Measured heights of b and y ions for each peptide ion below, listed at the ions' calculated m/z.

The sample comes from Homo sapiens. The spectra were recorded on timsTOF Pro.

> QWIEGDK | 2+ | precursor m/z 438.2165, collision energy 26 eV
262.140 348 y2
319.161 492 y3
448.204 492 y4
557.272 344 b4
561.288 999 y5
729.320 303 b6
747.367 718 y6

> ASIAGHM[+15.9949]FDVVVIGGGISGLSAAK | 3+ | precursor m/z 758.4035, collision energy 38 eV
289.187 594 y3
376.219 636 y4
515.798 479 y12^2
523.242 489 b10^2
546.325 421 y6
572.776 552 b11^2
614.867 458 y14^2
633.357 421 y7
678.853 605 b13^2
684.313 436 b7
746.441 337 y8
764.385 505 b16^2
803.462 820 y9
831.382 294 b8
860.484 731 y10
917.505 647 y11
946.409 473 b9
1030.589 583 y12
1045.477 999 b10
1129.658 510 y13
1144.546 558 b11
1243.614 363 b12

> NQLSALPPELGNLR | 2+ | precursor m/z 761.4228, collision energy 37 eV
356.193 755 b3
514.262 475 b5
572.352 356 y5
627.346 426 b6
798.447 440 y7
895.500 999 y8
1008.584 594 y9
1079.621 489 y10
1166.653 280 y11
1279.737 510 y12

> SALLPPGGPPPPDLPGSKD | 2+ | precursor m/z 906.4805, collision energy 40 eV
272.160 864 b3
349.172 837 y3
406.193 932 y4
503.246 999 y5
616.330 851 y6
693.393 823 b8
828.410 472 y8
925.463 729 y9
1022.515 391 y10
1119.568 904 y11
1233.611 580 y13
1427.717 851 y15
1540.801 985 y16

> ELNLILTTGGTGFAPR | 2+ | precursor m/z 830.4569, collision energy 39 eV
357.177 999 b3
470.261 722 b4
762.389 615 y8
863.437 622 y9
955.546 430 b9
964.485 430 y10
1077.569 592 y11
1190.653 415 y12

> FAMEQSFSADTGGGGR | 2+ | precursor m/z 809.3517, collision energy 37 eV
350.153 670 b3
479.196 526 b4
504.252 497 y6
607.254 520 b5
619.279 461 y7
690.317 598 y8
777.349 999 y9
924.417 706 y10
1011.449 281 y11
1139.508 371 y12
1215.499 425 b11
1268.550 449 y13

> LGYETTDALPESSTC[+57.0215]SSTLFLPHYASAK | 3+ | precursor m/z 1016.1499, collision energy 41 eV
334.176 631 b3
539.282 408 y5
564.266 400 b5
676.341 799 y6
773.394 975 y7
780.341 543 b7
851.378 376 b8
886.478 999 y8
964.462 623 b9
1033.547 655 y9
1041.994 663 y19^2
1098.536 735 y20^2
1134.054 512 y21^2
1190.558 80 b11
1191.568 288 y22^2
1242.092 655 y23^2
1357.137 887 y25^2
1438.668 607 y26^2
1467.179 903 y27^2

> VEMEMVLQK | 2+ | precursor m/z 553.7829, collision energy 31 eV
229.118 299 b2
360.159 365 b3
388.255 408 y3
487.324 334 y4
618.364 999 y5
620.242 365 b5
747.407 210 y6
878.447 245 y7
1007.490 494 y8

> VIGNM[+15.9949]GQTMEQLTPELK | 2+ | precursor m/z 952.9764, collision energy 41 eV
260.197 999 y2
384.224 722 b4
486.292 697 y4
587.340 823 y5
588.281 596 b6
716.340 814 b7
957.525 621 y8
1318.613 646 b12
1521.729 470 y13

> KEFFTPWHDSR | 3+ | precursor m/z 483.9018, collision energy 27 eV
377.178 512 y3
399.188 818 y6^2
514.237 662 y4
596.780 830 y9^2
653.329 300 b5
661.302 393 y10^2
700.316 556 y5
797.369 543 y6
898.417 269 y7
1045.485 999 y8

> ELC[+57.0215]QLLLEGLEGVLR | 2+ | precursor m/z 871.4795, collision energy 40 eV
288.203 749 y2
403.165 951 b3
444.293 759 y4
531.223 692 b4
573.336 922 y5
644.307 413 b5
686.420 884 y6
743.441 864 y7
757.391 932 b6
870.475 999 b7
872.484 778 y8
985.568 634 y9
999.518 413 b8
1098.652 394 y10
1211.736 778 y11
1339.794 720 y12

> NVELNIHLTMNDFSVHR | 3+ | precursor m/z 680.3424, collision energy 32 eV
323.177 554 y5^2
343.161 55 b3
411.246 889 y3
437.712 463 y7^2
498.278 493 y4
610.298 597 y10^2
645.347 670 y5
678.828 707 y11^2
735.370 378 y12^2
760.374 505 y6
792.391 487 y13^2
820.431 798 b7
848.933 999 y14^2
874.417 500 y7
913.454 999 y15^2
932.954 877 b16^2
962.989 835 y16^2
1005.457 439 y8
1106.505 195 y9
1165.603 140 b10
1356.648 317 y11